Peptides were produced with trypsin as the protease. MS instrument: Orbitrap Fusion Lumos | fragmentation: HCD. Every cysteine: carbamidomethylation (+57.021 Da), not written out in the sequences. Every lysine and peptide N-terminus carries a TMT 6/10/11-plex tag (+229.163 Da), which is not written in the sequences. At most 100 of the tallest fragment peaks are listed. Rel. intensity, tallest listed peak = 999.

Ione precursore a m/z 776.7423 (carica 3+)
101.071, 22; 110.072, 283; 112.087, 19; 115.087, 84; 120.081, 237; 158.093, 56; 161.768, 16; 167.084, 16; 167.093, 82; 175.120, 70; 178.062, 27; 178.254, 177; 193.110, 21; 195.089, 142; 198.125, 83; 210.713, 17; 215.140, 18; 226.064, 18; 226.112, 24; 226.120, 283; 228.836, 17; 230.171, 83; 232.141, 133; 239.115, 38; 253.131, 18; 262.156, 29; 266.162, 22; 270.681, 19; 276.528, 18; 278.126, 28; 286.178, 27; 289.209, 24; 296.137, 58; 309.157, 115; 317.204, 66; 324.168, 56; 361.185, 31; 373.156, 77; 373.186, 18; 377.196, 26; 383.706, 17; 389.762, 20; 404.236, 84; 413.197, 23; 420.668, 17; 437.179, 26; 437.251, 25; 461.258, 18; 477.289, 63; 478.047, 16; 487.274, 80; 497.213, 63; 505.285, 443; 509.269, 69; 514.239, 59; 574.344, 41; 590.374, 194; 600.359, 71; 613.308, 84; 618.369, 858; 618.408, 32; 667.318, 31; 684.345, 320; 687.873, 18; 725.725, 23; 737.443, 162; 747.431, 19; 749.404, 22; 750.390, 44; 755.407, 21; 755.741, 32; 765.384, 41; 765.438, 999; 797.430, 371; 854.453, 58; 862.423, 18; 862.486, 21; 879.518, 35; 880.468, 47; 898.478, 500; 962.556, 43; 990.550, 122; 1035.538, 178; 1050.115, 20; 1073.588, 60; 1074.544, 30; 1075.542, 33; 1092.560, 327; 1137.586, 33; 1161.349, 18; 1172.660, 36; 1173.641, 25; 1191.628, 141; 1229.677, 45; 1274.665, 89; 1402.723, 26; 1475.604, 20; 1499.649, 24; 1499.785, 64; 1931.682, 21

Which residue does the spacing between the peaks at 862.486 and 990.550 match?
The gap equals 128.064 and corresponds to glutamine (Q), which has a residue mass of 128.059.

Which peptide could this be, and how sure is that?
SSTIFPQM[+15.9949]VGHTIAVH[+15.9949]EGR
Est. probability: 0.90

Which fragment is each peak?
101.07 imm(Q), 110.07 imm(H), 112.09 imm(R-NH3), 120.08 imm(F), 158.09 y1-NH3, 167.09 internal GH-CO, 175.12 y1, 195.09 internal GH, 198.13 internal PQ-CO, 215.14 internal TI, 226.12 internal PQ, 230.17 cleaved tag, 232.14 y2, 239.12 internal HT, 253.13 internal VH[+15.9949], 278.13 internal GHT-H2O, 286.18 internal TIA, 289.21 a1, 296.14 internal GHT, 317.20 b1, 324.17 internal AVH[+15.9949], 361.19 y3, 373.16 internal PQM[+15.9949], 373.19 internal FPQ, 404.24 b2, 437.25 internal IAVH[+15.9949], 477.29 a3, 487.27 b3-H2O, 497.21 y4-NH3, 505.29 b3, 509.27 y9-H2O++, 514.24 y4, 590.37 a4, 600.36 b4-H2O, 613.31 y5, 618.37 b4, 667.32 y6-NH3, 684.35 y6, 737.44 a5, 747.43 b5-H2O, 755.41 prec-CH4SO+++, 755.74 prec-CH4SO+++ isotope, 765.44 b5, 797.43 y7, 862.49 b6, 880.47 y8-H2O, 898.48 y8, 962.56 a7, 990.55 b7, 1035.54 y9, 1073.59 b8-CH4SO, 1074.54 y10-H2O, 1075.54 y10-NH3, 1092.56 y10, 1137.59 b8, 1172.66 b9-CH4SO, 1191.63 y11, 1229.68 b10-CH4SO, 1274.67 y12-CH4SO, 1402.72 y13-CH4SO, 1499.79 y14-CH4SO

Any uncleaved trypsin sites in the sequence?
Count: 0.